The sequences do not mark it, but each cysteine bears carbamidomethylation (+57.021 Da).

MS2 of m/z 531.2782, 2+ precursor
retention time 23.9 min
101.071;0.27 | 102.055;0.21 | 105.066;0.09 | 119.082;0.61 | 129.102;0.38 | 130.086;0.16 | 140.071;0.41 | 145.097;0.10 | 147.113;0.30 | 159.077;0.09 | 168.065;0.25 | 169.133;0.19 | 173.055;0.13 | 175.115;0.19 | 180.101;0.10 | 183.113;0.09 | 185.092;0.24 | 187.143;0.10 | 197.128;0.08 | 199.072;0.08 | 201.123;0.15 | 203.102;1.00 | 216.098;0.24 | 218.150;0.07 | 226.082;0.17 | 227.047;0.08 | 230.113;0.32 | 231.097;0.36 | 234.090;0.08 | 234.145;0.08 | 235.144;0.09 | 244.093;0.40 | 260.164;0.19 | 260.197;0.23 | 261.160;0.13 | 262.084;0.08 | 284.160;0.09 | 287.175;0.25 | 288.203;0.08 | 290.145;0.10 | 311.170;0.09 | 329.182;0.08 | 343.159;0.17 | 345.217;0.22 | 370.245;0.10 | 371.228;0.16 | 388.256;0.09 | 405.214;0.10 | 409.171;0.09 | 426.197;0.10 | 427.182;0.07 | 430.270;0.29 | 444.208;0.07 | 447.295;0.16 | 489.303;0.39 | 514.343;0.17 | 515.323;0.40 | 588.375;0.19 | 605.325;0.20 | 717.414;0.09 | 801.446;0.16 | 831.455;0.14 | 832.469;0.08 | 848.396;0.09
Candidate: TENEVTQLK
Chance of being right: 99%
Modifications: none | Chemical formula: C44H76N12O18 | Calculated monoisotopic mass: 1060.5401 Da | Precursor mass error: +1.7 ppm | Share of listed intensity explained: 37% | From protein: LD44267p (Dmel\CG1105, Q9VI53) | Protein positions: 65-73 | Taxon: Drosophila melanogaster | Order not shown by the fragments: T1-E2
Peak identities:
101.071 imm. Q
102.055 imm. E
129.102 y1-18
130.086 y1-17
147.113 y1
203.102 a2
231.097 b2
260.197 y2
311.170 internal VTQ-18
329.182 internal VTQ
343.159 internal NEV
370.245 y3-18
371.228 y3-17
388.256 y3
444.208 internal NEVT
489.303 y4
588.375 y5
717.414 y6
831.455 y7

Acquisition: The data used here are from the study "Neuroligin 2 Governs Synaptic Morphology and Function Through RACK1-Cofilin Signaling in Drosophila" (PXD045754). Organism: Drosophila melanogaster. Proteins were digested with trypsin. Spectra were recorded on Q Exactive using HCD fragmentation.